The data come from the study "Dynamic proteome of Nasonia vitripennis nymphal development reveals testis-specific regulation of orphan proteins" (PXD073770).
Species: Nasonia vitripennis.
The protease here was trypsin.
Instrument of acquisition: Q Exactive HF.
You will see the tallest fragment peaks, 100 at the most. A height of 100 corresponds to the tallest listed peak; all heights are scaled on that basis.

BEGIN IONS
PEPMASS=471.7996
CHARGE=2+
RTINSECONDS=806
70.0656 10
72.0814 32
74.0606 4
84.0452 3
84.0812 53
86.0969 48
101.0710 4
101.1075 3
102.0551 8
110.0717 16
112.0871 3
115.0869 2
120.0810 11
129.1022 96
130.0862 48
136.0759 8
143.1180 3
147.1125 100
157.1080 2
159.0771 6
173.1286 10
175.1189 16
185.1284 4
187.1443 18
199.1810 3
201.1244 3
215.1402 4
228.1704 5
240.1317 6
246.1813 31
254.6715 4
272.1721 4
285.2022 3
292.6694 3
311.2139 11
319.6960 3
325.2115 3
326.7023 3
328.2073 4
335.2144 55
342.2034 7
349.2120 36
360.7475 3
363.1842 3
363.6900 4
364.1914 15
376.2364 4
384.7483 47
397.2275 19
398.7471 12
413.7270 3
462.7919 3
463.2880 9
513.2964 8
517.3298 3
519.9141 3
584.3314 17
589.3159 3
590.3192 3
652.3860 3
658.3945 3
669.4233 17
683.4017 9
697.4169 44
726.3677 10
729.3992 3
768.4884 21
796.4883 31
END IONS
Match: RKPMALVK
Posterior probability: 95%
PTMs: none
Formula: C42H79N13O9S
Precursor mass error: +0.2 ppm
Explained intensity: 64%
Backbone bonds with an ion: 5 of 7
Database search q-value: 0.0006
Protein match: 40S ribosomal protein S15 (100113507, A0A7M7LL64)
Taxon: Nasonia vitripennis
Assignments: 70.07: immonium P, 72.08: immonium V, 84.08: immonium K-NH3, 86.10: immonium L/I, 101.11: immonium K, 112.09: immonium R-NH3, 129.10: y1-H2O, 130.09: y1-NH3, 147.11: y1, 185.13: internal AL, 228.17: y2-H2O, 246.18: y2, 285.20: b2, 292.67: b5++, 349.21: b6++, 398.75: b7++, 462.79: p-H2O++, 463.29: p-NH3++, 513.30: b4, 584.33: b5, 658.39: y6, 669.42: a6, 697.42: b6, 768.49: a7, 796.49: b7